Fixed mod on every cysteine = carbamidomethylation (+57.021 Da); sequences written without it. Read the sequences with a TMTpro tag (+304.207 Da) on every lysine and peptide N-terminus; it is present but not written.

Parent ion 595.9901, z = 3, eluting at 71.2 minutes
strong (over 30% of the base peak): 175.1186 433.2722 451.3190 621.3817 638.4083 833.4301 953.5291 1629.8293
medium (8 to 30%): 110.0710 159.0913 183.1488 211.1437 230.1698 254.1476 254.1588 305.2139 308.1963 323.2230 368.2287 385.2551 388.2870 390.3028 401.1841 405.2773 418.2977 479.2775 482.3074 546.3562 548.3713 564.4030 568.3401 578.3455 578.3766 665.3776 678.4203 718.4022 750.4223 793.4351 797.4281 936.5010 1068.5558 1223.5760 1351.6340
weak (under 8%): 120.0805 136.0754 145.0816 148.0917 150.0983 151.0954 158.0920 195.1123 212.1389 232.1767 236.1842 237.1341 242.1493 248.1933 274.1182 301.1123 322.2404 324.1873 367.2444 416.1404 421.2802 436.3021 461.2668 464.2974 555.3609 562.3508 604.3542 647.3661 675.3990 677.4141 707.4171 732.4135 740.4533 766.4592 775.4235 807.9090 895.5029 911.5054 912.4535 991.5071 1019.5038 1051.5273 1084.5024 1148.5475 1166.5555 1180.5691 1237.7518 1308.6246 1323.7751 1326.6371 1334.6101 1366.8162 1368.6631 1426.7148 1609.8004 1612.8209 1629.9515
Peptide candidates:
* IQGDDWEPRPLR | very strong
Formula: C73[13C]7H125N21[15N]2O23
Calculated monoisotopic mass: 1784.9494 Da
Precursor error: -0.5 ppm
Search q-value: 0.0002
Protein: BAG family molecular chaperone regulator 3 (Bag3, Q9JLV1)
Taxon: Mus musculus
Neutral mass: 1784.948 Da
Residues whose order the peaks leave open: G3-D4, P8-R9, P10-L11
Peaks accounted for: 175.1186 is y1, 385.2551 is y3, 638.4083 is y5, 953.5291 is y7, 1068.5558 is y8, 1368.6631 is y11, 418.2977 is b1, 546.3562 is b2, 718.4022 is b4, 833.4301 is b5, 1019.5038 is b6, 1148.5475 is b7, 158.0920 is y1-NH3, 367.2444 is y3-H2O, 368.2287 is y3-NH3, 621.3817 is y5-NH3, 750.4223 is y6-NH3, 936.5010 is y7-NH3, 1051.5273 is y8-NH3, 1166.5555 is y9-NH3, 1223.5760 is y10-NH3, 1351.6340 is y11-NH3, 390.3028 is a1, 183.1488 is int PL-CO, 211.1437 is int PL, 254.1588 is int PR, 301.1123 is int QGD, 416.1404 is int QGDD, 464.2974 is int PRPL, 159.0913 is imm W, 305.2139 is intact tag
Likely co-fragmented peptide: SSVSQVESDLK/3 at m/z 596.34, with 451.3190 is y1, 479.2775 is b2, 564.4030 is y2, 578.3455 is b3, 665.3776 is b4, 766.4592 is y4, 793.4351 is b5, 895.5029 is y5

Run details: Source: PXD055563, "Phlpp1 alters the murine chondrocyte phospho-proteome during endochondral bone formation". The analysed material came from Mus musculus. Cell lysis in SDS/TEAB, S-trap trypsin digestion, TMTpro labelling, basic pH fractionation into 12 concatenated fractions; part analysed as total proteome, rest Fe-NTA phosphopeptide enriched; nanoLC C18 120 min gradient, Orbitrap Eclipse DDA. Sample conditions: material: chondrocytes; extract: total protein (unenriched); fraction: 10. Protease: trypsin.